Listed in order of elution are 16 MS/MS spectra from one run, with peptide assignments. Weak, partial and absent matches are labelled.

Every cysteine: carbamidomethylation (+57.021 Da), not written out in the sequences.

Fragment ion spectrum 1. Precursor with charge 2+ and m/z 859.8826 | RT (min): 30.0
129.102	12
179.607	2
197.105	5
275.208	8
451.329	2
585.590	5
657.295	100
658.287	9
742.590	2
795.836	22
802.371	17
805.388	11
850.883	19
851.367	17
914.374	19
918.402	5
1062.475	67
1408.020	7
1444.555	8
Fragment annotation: 129.102 is y1-H2O; 275.208 is y2; 657.295 is b6; 802.371 is y14++; 805.388 is y7; 850.883 is precursor-H2O++; 851.367 is precursor-NH3++; 914.374 is b8; 1062.475 is y9; 1444.555 is b13
Top hit: DVGRNDPCPCGSEKK, probability 90%
Calculated monoisotopic mass: 1717.7512 Da
Bonds covered: 4 of 14
Source protein: SEC-C domain protein (PP_1114, Q88NU0)

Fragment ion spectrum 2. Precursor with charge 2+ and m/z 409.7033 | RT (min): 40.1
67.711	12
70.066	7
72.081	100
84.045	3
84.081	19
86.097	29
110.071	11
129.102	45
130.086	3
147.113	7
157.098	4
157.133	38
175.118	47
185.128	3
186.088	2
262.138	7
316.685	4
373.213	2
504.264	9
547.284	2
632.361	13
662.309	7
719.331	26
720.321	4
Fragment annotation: 72.081 is imm(V); 86.097 is imm(L/I); 129.102 is a2; 157.098 is b2; 175.118 is y1; 547.284 is y5; 662.309 is y6; 719.331 is y7
Top hit: VGDDSLGR, probability 95%
Calculated monoisotopic mass: 817.3930 Da
Bonds covered: 4 of 7
Source protein: 2-ketogluconokinase (kguK, Q88HH9)

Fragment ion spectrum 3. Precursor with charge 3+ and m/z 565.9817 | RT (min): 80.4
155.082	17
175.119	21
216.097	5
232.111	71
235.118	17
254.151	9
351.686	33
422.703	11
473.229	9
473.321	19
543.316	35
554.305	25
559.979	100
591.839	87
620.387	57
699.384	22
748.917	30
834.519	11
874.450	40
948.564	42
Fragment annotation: 175.119 is y1; 216.097 is int TN; 235.118 is int PH; 422.703 is b8-H2O++; 473.229 is b9-H2O++; 473.321 is y4; 543.316 is y9++; 559.979 is precursor-H2O+++; 591.839 is y10++; 620.387 is y5; 699.384 is y12++; 748.917 is y13++; 834.519 is y7; 948.564 is y8
Top hit: QAVTNPHNTLFAVKR, probability 99%
Calculated monoisotopic mass: 1694.9216 Da
Bonds covered: 9 of 14
Source protein: Chaperone protein DnaK (dnaK, Q88DU2)

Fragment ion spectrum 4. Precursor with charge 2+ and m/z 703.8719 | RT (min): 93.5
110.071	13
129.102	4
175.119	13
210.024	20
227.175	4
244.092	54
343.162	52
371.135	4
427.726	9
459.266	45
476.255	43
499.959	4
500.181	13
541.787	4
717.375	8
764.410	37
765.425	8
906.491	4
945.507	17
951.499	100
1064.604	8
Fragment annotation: 110.071 is imm(H); 175.119 is y1; 244.092 is b3; 343.162 is b4; 427.726 is y8++; 476.255 is y9++; 717.375 is y7; 951.499 is y9; 1064.604 is y10
Top hit: DGAVLPHTVGDVAR, probability 90%
Calculated monoisotopic mass: 1405.7314 Da
Bonds covered: 6 of 13
Source protein: Dihydroorotase (pyrC, Q88NW7)

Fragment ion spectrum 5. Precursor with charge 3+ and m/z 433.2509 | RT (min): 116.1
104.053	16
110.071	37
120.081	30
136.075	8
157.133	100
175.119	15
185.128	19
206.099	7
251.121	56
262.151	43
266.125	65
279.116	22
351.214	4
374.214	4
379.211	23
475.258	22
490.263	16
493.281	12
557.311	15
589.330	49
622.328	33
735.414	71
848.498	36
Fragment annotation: 110.071 is imm(H); 120.081 is imm(F); 157.133 is a2; 175.119 is y1; 185.128 is b2; 266.125 is int AGH; 374.214 is y3; 379.211 is int LAGH; 475.258 is y4; 493.281 is y8++; 557.311 is y10++; 622.328 is y5; 735.414 is y6; 848.498 is y7
Top hit: ALAGHILFTAQR, probability 99%
Calculated monoisotopic mass: 1296.7303 Da
Bonds covered: 8 of 11
Source protein: Aminoacyl-adenylate hydrolase/purine nucleoside phosphoramidase (hinT, Q88QR0)

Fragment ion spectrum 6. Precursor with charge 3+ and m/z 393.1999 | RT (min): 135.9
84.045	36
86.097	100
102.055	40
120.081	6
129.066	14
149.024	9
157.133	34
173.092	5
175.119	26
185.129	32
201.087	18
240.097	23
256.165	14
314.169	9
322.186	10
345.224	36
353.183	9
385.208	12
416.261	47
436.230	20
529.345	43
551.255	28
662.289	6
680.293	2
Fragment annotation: 84.045 is imm(E-H2O); 86.097 is imm(L/I); 102.055 is imm(E); 120.081 is imm(F); 157.133 is a2; 173.092 is int AE-CO; 175.119 is y1; 185.129 is b2; 201.087 is int AE; 256.165 is b3; 314.169 is int LAE; 322.186 is y2; 385.208 is b4; 436.230 is y3; 551.255 is y4; 662.289 is y5-H2O; 680.293 is y5
Top hit: ALAELEDNFR, probability 99%
Calculated monoisotopic mass: 1176.5775 Da
Bonds covered: 8 of 9
Source protein: Small ribosomal subunit protein bS6 (rpsF, Q88DE8)

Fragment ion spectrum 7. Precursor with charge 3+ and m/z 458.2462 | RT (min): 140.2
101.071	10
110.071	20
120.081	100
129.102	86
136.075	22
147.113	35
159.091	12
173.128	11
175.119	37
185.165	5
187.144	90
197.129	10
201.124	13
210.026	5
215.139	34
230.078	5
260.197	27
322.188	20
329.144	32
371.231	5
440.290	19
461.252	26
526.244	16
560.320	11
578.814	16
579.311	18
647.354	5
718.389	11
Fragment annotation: 101.071 is imm(Q); 129.102 is y1-H2O; 147.113 is y1; 159.091 is imm(W); 329.144 is b4; 461.252 is y3; 560.320 is y4; 647.354 is y5; 718.389 is y6
Top hit: VDGGVLNASVWQK, probability 99%
Calculated monoisotopic mass: 1371.7147 Da
Bonds covered: 6 of 12
Source protein: Phosphonate transport system-binding protein (ptxB, Q88PM6)

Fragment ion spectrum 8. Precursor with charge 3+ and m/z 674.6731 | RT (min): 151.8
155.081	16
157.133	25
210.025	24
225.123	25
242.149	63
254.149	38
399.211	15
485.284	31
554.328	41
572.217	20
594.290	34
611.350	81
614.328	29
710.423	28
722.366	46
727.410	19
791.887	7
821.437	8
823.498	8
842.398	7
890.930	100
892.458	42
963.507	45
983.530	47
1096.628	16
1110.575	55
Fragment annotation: 225.123 is b2-NH3; 242.149 is b2; 399.211 is y3; 572.217 is int PTEED; 594.290 is y16+++; 722.366 is y6; 791.887 is y14++; 821.437 is y7; 842.398 is y15++; 890.930 is y16++; 892.458 is y8; 963.507 is y9; 1110.575 is y10
Top hit: LQPTEEDVFAAVSHVHSR, probability 99%
Calculated monoisotopic mass: 2020.9967 Da
Bonds covered: 9 of 17
Source protein: Amidophosphoribosyltransferase (purF, Q88LD5)

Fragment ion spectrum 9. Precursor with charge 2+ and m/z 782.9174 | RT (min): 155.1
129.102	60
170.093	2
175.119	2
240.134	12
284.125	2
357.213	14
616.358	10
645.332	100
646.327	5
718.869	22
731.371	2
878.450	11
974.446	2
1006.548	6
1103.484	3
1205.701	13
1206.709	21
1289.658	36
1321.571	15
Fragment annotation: 175.119 is y1; 284.125 is int PAD; 616.358 is y5; 645.332 is y11++; 718.869 is y12++; 731.371 is y6; 878.450 is y7; 1006.548 is y8; 1289.658 is y11
Top hit: KFPADKFDALWAR, probability 99%
Calculated monoisotopic mass: 1563.8198 Da
Bonds covered: 7 of 12
Source protein: Phosphoenolpyruvate carboxykinase (ATP) (pckA, A5VX32)

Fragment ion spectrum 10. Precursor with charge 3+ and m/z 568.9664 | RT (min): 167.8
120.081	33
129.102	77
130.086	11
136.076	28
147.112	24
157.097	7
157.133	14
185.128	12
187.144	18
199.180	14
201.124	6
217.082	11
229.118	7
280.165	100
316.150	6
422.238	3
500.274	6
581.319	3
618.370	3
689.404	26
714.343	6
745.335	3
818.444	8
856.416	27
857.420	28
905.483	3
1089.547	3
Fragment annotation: 129.102 is y1-H2O; 130.086 is y1-NH3; 147.112 is y1; 157.133 is a2; 185.128 is b2; 187.144 is y3++; 316.150 is int SEV; 500.274 is b5; 581.319 is b6-H2O; 618.370 is y5; 689.404 is y6; 818.444 is y7; 905.483 is y8
Top hit: LASEVVNSSEAMNLLK, probability 99%
Calculated monoisotopic mass: 1703.8764 Da
Bonds covered: 8 of 15
Source protein: Methyl-accepting chemotaxis protein McpQ (mcpQ, Q88D09)

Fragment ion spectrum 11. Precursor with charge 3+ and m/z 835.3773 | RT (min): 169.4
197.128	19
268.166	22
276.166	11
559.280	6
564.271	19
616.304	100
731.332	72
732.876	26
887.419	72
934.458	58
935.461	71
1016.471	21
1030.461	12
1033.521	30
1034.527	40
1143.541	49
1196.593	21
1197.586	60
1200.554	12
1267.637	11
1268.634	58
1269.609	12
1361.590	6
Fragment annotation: 276.166 is y2; 559.280 is y5; 616.304 is y6; 731.332 is y7; 887.419 is y9; 1016.471 is y10; 1030.461 is b8; 1143.541 is b9; 1200.554 is b10; 1361.590 is y13
Top hit: VSDYFRDFIGCQEGVDGPGETR, probability 90%
Calculated monoisotopic mass: 2503.1074 Da
Bonds covered: 9 of 21
Source protein: Nucleoid-associated protein PP_0973 (PP_0973, Q88P80)
Likely also present: GFPVAYVGDVVGTGSSR (2+), giving 564.271 is y6; 934.458 is y10; 1033.521 is y11; 1196.593 is y12

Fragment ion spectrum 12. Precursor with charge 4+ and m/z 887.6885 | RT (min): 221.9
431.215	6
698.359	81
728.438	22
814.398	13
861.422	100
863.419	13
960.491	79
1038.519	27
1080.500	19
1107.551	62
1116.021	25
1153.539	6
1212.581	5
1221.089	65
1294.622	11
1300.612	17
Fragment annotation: 431.215 is b7++; 698.359 is b6; 814.398 is y22+++; 861.422 is b7; 863.419 is y23+++; 960.491 is b8; 1080.500 is y19++; 1107.551 is b9; 1116.021 is y20++; 1153.539 is y10; 1212.581 is y22-NH3++; 1221.089 is y22++; 1294.622 is y23++; 1300.612 is y11
Top hit: HYLGLNYVFPIASDQSLTLDFNGYKSDIDNK, probability 90%
Calculated monoisotopic mass: 3546.7307 Da
Bonds covered: 8 of 30

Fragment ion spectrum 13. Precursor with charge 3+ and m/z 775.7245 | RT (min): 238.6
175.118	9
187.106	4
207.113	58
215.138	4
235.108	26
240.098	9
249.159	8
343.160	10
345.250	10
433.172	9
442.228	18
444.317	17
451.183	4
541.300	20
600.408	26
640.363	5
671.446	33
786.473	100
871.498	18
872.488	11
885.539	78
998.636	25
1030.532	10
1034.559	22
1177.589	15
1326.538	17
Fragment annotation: 207.113 is a2; 235.108 is b2; 343.160 is int IND; 345.250 is y3; 433.172 is b4-H2O; 444.317 is y4; 451.183 is b4; 600.408 is y6; 671.446 is y7; 786.473 is y8; 885.539 is y9; 1326.538 is b11
Top hit: AYSEINDFEEQLVDAGVVVVK as its M+1 isotope, probability 90%
Calculated monoisotopic mass: 2323.1584 Da
Bonds covered: 9 of 20

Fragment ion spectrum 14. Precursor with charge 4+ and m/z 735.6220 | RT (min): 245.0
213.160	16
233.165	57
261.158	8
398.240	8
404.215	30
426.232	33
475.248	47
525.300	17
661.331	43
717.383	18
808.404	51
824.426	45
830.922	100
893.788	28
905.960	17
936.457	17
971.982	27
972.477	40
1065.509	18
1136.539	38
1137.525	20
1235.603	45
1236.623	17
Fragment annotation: 213.160 is b2; 404.215 is y4; 475.248 is y5; 525.300 is int PGTGIV; 661.331 is y6; 808.404 is y7; 830.922 is y16++; 936.457 is y8; 1065.509 is y9; 1136.539 is y10; 1235.603 is y11
Top hit: VLYDFVNNEAIPGTGIVAEQFWAGAEK as its M+1 isotope, probability 65%; or VLYDFVNDEAIPGTGIVAEQFWAGAEK, probability 25%

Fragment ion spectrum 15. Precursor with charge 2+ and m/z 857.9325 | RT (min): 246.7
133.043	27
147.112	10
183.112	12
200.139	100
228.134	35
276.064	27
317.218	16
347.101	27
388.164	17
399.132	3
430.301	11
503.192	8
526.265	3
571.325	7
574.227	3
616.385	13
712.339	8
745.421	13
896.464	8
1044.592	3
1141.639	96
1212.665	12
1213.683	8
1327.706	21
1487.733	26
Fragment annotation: 133.043 is imm(C(cam)); 147.112 is y1; 200.139 is a2; 228.134 is b2; 276.064 is int CD; 317.218 is y3; 347.101 is int CDA; 388.164 is b3; 430.301 is y4; 503.192 is b4; 526.265 is int PWIE; 571.325 is y9++; 574.227 is b5; 616.385 is y5; 745.421 is y6; 1044.592 is y8; 1141.639 is y9; 1212.665 is y10; 1327.706 is y11; 1487.733 is y12
Top hit: NLCDAPWIEWIAVK, probability 99%
Calculated monoisotopic mass: 1713.8549 Da
Bonds covered: 10 of 13
Source protein: Uncharacterized protein (PP_0020, Q88RV9)

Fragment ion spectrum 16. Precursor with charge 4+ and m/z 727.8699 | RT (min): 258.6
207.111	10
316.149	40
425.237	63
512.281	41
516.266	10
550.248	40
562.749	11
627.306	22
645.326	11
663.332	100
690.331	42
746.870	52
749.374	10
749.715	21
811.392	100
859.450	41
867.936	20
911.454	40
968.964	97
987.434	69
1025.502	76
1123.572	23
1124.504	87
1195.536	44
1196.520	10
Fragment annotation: 207.111 is a2; 316.149 is int SDL; 425.237 is int PVID; 512.281 is y4; 550.248 is b5; 562.749 is y10++; 627.306 is y5; 645.326 is b6-H2O; 663.332 is b6; 690.331 is y13++; 746.870 is y14++; 749.374 is y21+++; 811.392 is y15++; 859.450 is b8; 867.936 is y16++; 911.454 is y17++; 968.964 is y18++; 987.434 is y9; 1025.502 is y19++; 1123.572 is y21++; 1124.504 is y10; 1195.536 is y11
Top hit: FSSDLLPVIDSLELALAHSSADDEHVK, probability 99%
Calculated monoisotopic mass: 2907.4502 Da
Bonds covered: 14 of 26
Source protein: Protein GrpE (grpE, Q88DU1)

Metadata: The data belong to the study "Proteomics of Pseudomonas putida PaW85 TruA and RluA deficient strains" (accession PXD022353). Taxonomy: Pseudomonas putida KT2440. Recorded for this sample: strain: PaW85 (KT2440 isogenic); material: whole cells; genotype: truA deletion; medium: M9 glucose + casamino acids; time: mid-log phase. Peptides were produced with trypsin as the protease. Measured on LTQ Orbitrap XL.